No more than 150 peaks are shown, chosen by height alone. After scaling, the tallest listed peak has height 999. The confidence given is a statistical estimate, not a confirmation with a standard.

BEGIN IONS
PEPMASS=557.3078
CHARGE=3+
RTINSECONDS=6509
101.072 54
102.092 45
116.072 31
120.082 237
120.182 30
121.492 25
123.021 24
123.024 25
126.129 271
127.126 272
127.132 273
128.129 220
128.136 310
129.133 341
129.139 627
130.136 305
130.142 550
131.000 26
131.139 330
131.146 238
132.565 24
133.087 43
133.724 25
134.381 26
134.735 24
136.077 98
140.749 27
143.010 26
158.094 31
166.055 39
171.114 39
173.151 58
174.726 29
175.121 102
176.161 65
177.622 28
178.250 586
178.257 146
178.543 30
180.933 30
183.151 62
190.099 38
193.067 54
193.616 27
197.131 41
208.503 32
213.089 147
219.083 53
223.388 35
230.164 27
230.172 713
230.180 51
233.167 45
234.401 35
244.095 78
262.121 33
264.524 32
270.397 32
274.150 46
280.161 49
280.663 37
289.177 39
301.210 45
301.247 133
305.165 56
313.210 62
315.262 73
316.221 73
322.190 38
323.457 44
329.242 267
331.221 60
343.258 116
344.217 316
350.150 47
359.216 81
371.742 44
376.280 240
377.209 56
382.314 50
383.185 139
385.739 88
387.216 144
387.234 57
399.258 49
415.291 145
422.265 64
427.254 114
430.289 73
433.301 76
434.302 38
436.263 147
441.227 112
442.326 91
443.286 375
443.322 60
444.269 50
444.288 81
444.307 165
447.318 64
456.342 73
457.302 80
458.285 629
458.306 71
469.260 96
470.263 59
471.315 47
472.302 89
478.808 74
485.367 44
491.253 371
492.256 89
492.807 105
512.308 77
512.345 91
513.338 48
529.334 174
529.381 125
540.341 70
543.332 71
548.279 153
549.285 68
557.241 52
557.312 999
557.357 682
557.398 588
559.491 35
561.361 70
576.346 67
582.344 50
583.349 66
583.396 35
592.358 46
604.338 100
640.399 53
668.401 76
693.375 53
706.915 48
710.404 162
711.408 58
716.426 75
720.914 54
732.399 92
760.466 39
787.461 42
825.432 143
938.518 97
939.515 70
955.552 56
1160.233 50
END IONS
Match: [+229.1629]-M[+15.9949]NLQLDQIFFR, 0.99
Modified residues: a TMT 6/10/11-plex tag on the N-terminus and oxidation on M1 | Molecular formula: C73[13C]4H121N18[15N]O20S | Intensity explained: 38% | Bond coverage: 10 of 10 | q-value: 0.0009 | Precursor neutral mass: 1668.902 Da | Stretches of unproven order: none
What each peak is: 101.07 (Imm-Q); 120.08 (Imm-F); 126.13 (reporter ion); 127.13 (reporter ion); 127.13 (reporter ion); 128.13 (reporter ion); 128.14 (reporter ion); 129.13 (reporter ion); 129.14 (reporter ion); 130.14 (reporter ion); 130.14 (reporter ion); 131.14 (reporter ion); 131.15 (reporter ion); 158.09 (y1-NH3); 175.12 (y1); 230.17 (intact tag); 305.17 (y2-NH3); 322.19 (y2); 377.21 (b1); 427.25 (b2-CH4SO); 469.26 (y3); 470.26 (y3 M+1); 491.25 (b2); 492.26 (b2 M+1); 540.34 (b3-CH4SO); 576.35 (a3); 582.34 (y4); 604.34 (b3); 668.40 (b4-CH4SO); 693.38 (y5-NH3); 710.40 (y5); 711.41 (y5 M+1); 732.40 (b4); 825.43 (y6); 938.52 (y7); 939.52 (y7 M+1)

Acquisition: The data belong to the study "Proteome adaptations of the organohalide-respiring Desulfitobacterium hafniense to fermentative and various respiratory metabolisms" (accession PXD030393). The sample is from Desulfitobacterium hafniense DCB-2. The sample: strain: DCB-2; material: cells; extract: OFF-Gel peptide fraction; fraction: 07. Digested with trypsin. Fragmentation: HCD; instrument: Orbitrap Fusion Lumos.